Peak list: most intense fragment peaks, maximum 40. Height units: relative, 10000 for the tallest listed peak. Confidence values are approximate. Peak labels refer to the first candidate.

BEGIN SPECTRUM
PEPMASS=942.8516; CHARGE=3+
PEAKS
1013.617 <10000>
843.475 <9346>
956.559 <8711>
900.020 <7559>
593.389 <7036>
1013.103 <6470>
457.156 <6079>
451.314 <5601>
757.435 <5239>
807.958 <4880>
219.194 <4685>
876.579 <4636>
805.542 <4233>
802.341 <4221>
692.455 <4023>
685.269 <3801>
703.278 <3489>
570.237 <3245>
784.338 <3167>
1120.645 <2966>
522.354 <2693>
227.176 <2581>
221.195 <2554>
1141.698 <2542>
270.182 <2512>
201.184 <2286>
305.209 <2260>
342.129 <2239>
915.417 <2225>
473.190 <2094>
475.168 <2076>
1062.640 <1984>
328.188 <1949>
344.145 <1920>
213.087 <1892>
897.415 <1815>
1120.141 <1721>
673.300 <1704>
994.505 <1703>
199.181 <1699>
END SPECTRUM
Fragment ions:
y1 +K[+304.2054]: 451.314
y2 +A: 522.354
y3 +A: 593.389
y4 +V: 692.455
y5 +L: 805.542
y6 +A: 876.579
y8 +QH: 1141.698
y12(2+): 757.435
y13(2+) +T: 807.958
y14(2+) +A: 843.475
y15(2+) +I: 900.020
y16(2+) +I: 956.559
y17(2+) +I: 1013.103
y18(2+) +V: 1062.640
y19(2+) +D: 1120.141
b4: 475.168
b6 +LD: 703.278
b7 +V: 802.341
b8 +I: 915.417
b2-H2O: 213.087
b3-H2O: 342.129
b4-H2O: 457.156
b5-H2O: 570.237
b6-H2O: 685.269
b7-H2O: 784.338
b8-H2O: 897.415
internal II-CO: 199.181
internal II: 227.176
internal LDV: 328.188
internal DLD: 344.145
internal EDLD: 473.190
tag ion: 305.209
y19(2+)+i: 1120.645
Proposed sequence: ETEDLDVIIIATGSEVQHALVAAK[+304.2054] [99%]
Modified residues: an iTRAQ 8-plex tag on K24
Chemical formula: C117[13C]7H208N31[15N]O42
Calculated mass: 2825.5329 Da
Measured neutral mass: 2825.533 Da
Residues the ladder does not order: E1-D4, G13-V16, Q17-H18

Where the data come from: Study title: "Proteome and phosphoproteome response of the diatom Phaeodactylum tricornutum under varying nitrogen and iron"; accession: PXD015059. Derived from Phaeodactylum tricornutum. Recorded for this sample: material: cells. The digest was prepared with trypsin. The measurements were made on LTQ Orbitrap Velos.